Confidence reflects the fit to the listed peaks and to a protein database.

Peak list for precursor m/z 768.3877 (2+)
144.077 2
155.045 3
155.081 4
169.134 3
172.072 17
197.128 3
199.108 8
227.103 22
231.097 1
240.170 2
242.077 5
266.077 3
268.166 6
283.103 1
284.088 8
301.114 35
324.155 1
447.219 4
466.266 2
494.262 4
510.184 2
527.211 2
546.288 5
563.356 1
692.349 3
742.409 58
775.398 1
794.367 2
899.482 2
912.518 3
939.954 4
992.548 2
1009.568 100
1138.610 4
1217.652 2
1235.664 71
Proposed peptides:
1. NGEPEPGIPVVNGEK (prob. 0.99)
Molecular formula: C66H106N18O24
Monoisotopic mass: 1534.7627 Da
Mass error: -1.2 ppm
Peak labels: 1009.568 = y10; 1235.664 = y12; 742.409 = y7; 301.114 = b3; 227.103 = int EP; 172.072 = b2; 284.088 = b3-NH3; 199.108 = int EP-CO; 268.166 = int PGI; 546.288 = y5; 494.262 = int PEPGI; 155.081 = int PG; 1138.610 = y11; 447.219 = y4; 912.518 = y9; 197.128 = int PV; 155.045 = b2-NH3; 169.134 = int PV-CO; 992.548 = y10-NH3; 144.077 = a2; 527.211 = b5; 510.184 = b5-NH3; 1217.652 = y12-H2O; 794.367 = b8; 324.155 = int PEP; 563.356 = int PGIPVV; 283.103 = b3-H2O

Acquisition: The sample was sourced from Mus musculus. Conditions of this sample: material: RNA pull-down eluate from differentiated neuronal cell lysate; extract: desthiobiotinylated RNA affinity purification. The peptides come from proteins digested with trypsin. Which instrument? Q Exactive HF. Note that fragments of known charge are reported as if singly charged.